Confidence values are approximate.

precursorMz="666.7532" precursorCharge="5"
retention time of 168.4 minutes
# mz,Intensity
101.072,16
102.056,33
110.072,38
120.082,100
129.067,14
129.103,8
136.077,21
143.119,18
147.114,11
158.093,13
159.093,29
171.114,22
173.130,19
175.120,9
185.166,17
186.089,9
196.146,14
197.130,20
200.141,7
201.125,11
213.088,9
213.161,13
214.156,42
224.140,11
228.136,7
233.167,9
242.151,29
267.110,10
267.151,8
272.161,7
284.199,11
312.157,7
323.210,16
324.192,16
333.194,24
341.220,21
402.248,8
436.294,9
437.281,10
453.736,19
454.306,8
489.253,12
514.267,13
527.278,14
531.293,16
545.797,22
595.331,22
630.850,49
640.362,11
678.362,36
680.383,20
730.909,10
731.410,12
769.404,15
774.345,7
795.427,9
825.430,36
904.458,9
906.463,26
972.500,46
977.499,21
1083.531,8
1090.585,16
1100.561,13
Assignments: 147.114 (y1 +K); 333.194 (y2 +W); 527.278 (y4 +GH); 640.362 (y5 +I); 769.404 (y6 +E); 906.463 (y7 +H); 453.736 (y7^2+); 977.499 (y8 +A); 489.253 (y8^2+); 1090.585 (y9 +L); 545.797 (y9^2+); 595.331 (y10^2+ +V); 630.850 (y11^2+ +A); 680.383 (y12^2+ +V); 730.909 (y13^2+ +T); 795.427 (y14^2+ +E); 242.151 (b2 +QI); 341.220 (b3 +V); 454.306 (b4 +L); 129.103 (y1-H2O); 224.140 (b2-H2O); 323.210 (b3-H2O); 324.192 (b3-NH3); 436.294 (b4-H2O); 437.281 (b4-NH3); 101.072 (a1); 214.156 (a2); 143.119 (VA-CO internal); 171.114 (VA internal); 173.130 (TV-CO internal); 185.166 (IV-CO internal); 201.125 (TV internal); 213.161 (IV internal); 267.110 (EH internal); 272.161 (TVA internal); 284.199 (AVL internal); 102.056 (imm. E); 110.072 (imm. H); 120.082 (imm. F); 159.093 (imm. W); 731.410 (y13^2+ isotope)
First choice: QIVLFDTLIEHNSTEETVAVLAHEIGHWK - 99%
Mods: none
Chemical formula: C151H233N39O46
Calculated monoisotopic mass: 3328.7092 Da
Share of listed intensity explained: 71%
Bonds covered: 16 of 28
Protein match: CAAX prenyl protease (STE24, A0A1D8PL01)

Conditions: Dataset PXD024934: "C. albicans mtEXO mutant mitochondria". Sample: Candida albicans. Sample conditions: material: isolated mitochondria; extract: FASP trypsin digest. The digest was prepared with trypsin. Run on LTQ Orbitrap Elite, fragmented with HCD.